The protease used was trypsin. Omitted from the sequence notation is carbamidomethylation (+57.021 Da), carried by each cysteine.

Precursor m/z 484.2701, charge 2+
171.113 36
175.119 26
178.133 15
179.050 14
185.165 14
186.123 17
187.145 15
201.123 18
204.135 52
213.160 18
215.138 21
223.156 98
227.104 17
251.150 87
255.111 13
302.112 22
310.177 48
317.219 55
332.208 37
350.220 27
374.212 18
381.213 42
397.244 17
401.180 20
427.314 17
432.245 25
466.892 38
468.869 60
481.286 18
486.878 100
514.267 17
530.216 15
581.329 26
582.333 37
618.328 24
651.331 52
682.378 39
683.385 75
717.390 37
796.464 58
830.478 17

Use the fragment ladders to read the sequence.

From precursor m/z 484.2701 and charge 2+, the neutral mass comes to 966.526 Da.

From the C-terminus, the y series, with water plus one proton (19.018) as its origin:
y2 204.135: +185.117 = possibly G + K (order not shown)
y3 317.219: +113.084 = L/I
y4 432.245: +115.026 = D
y5 618.328: +186.083 = W
y6 717.390: +99.062 = V
y7 830.478: +113.088 = L/I
Subtract the last y ion from the whole peptide (MH+): 137.05 = H

The b-ion series, read from the N-terminus, with a start of 1.007 (one proton):
b2 251.150: +250.143 = possibly H + L/I (order not shown)
b3 350.220: +99.070 = V
b5 651.331: +301.111 = possibly D + W (order not shown)
Difference between MH+ less water and the last b ion: 298.19 = an unread stretch

What the steps support is HLVWDL<185.117>; they leave the rest open. L = Leu or Ile.

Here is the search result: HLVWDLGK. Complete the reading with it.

185.117: GK, 185.116 by calculation
Calculated mass 966.529 Da; observed 966.526 Da.

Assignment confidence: 0.99
Ions assigned: 223.156 [a2], 251.150 [b2], 317.219 [y3], 651.331 [b5], 204.135 [y2], 717.390 [y6], 332.208 [b3-H2O], 350.220 [b3], 432.245 [y4], 618.328 [y5], 401.180 [int. VWD], 186.123 [y2-H2O], 514.267 [int. LVWD], 830.478 [y7]